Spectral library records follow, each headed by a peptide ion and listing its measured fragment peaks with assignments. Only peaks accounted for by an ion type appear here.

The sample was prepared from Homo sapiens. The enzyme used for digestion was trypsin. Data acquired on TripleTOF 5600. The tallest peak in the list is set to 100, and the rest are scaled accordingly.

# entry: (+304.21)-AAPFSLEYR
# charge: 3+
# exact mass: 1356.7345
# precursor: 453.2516
m/z;Intensity;label
136.077;10;imm. Y
158.094;8;y1-NH3
175.121;16;y1
305.213;11;intact tag
321.157;9;y2-NH3
332.159;4;int. PFS
338.185;38;y2
348.253;7;a1
376.249;100;b1
447.288;77;b2
467.228;11;y3
580.310;9;y4
667.339;37;y5
796.398;4;y6-H2O
814.412;15;y6
911.458;5;y7
$$$$
ID confidence: secure

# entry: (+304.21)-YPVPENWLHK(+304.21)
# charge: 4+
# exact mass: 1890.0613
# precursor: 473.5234
m/z;Intensity;label
110.073;9;imm. H
136.077;13;imm. Y
305.215;10;intact tag
341.146;15;int. PEN
440.282;14;a1
451.320;46;y1
468.275;100;b1
501.295;4;y5 2+
588.379;15;y2
614.346;12;y7 2+
636.406;2;a3
701.466;8;y3
887.551;4;y4
984.554;1;y5-NH3
986.526;1;b6-H2O
$$$$
ID confidence: secure

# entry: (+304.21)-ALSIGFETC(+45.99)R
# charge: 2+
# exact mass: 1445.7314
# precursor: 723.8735
m/z;Intensity;label
158.095;3;y1-NH3
175.121;10;y1
348.250;2;a1
376.249;25;b1
408.141;2;y3-NH3
425.170;5;y3
461.341;2;a2
489.329;5;b2
548.372;1;a3
558.362;3;b3-H2O
576.359;6;b3
701.278;2;y5
746.470;2;b5
758.289;5;y6
871.389;4;y7
893.535;2;b6
958.403;8;y8
1053.498;1;y9-H2O
1071.495;11;y9
1446.744;100;precursor
$$$$
ID confidence: secure